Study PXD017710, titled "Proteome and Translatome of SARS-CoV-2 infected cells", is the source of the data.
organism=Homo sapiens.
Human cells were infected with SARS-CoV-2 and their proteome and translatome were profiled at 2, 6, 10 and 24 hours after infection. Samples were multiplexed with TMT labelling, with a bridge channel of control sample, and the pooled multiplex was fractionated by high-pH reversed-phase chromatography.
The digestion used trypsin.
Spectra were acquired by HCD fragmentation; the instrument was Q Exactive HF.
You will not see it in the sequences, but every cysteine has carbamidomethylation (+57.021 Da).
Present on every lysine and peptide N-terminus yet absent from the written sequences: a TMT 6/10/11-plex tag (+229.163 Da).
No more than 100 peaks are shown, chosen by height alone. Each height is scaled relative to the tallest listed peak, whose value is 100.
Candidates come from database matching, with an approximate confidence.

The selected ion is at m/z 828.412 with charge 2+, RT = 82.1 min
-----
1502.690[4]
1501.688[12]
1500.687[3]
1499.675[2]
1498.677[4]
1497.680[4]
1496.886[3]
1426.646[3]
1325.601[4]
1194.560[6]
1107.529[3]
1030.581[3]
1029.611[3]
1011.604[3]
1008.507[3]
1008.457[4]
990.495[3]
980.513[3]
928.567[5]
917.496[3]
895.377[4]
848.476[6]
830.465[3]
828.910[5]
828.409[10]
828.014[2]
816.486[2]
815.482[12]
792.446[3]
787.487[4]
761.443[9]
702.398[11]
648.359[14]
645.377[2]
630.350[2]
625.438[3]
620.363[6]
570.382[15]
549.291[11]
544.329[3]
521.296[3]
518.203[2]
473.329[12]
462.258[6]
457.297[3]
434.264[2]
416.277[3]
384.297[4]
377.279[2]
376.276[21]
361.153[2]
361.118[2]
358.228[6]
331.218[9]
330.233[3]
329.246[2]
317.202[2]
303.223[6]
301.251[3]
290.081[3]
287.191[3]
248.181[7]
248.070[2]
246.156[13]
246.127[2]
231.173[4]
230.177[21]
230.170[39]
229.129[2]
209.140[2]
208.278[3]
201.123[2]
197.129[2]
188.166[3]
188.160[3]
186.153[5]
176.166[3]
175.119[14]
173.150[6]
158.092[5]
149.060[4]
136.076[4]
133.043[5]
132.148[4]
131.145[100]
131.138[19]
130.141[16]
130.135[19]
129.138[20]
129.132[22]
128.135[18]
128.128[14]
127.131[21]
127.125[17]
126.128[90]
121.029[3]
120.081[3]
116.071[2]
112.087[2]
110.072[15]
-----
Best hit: TMSVLSCICEAR
Confidence in the match: secure, 99%
Modified residues: only the fixed ones; Calculated mass: 1654.8044 Da; Share of listed intensity explained: 68%; Cleavages seen: 9 of 11; Source protein: TP53-binding protein 1 (TP53BP1, Q12888); Position in protein: 1032-1043; Species: Homo sapiens; Observed mass: 1654.809 Da
Marked peaks: 112.087 imm. R-NH3 | 126.128 reporter | 127.125 reporter | 127.131 reporter | 128.128 reporter | 128.135 reporter | 129.132 reporter | 129.138 reporter | 130.135 reporter | 130.141 reporter | 131.138 reporter | 131.145 reporter | 132.148 reporter isotope | 133.043 imm. C(cam) | 158.092 y1-NH3 | 175.119 y1 | 229.129 y2-NH3 | 230.170 tag ion | 231.173 tag ion isotope | 246.156 y2 | 303.223 a1 | 331.218 b1 | 361.118 int. CEA | 361.153 int. LSC | 434.264 a2 | 462.258 b2 | 518.203 y4-NH3 | 521.296 a3 | 549.291 b3 | 620.363 a4 | 630.350 b4-H2O | 648.359 b4 | 761.443 b5 | 828.409 p++ | 828.910 p++ isotope | 830.465 b6-H2O | 848.476 b6 | 895.377 y7 | 980.513 a7 | 990.495 b7-H2O | 1008.457 y8 | 1008.507 b7 | 1107.529 y9 | 1194.560 y10 | 1325.601 y11
Apparently also in the isolation window: SLNTGIITVQNYGSHVPPK (3+, m/z 828.47): 376.276 y1 | 473.329 y2 | 544.329 b3 | 570.382 y3 | 645.377 b4 | 702.398 b5 | 815.482 b6 | 928.567 b7 | 1029.611 b8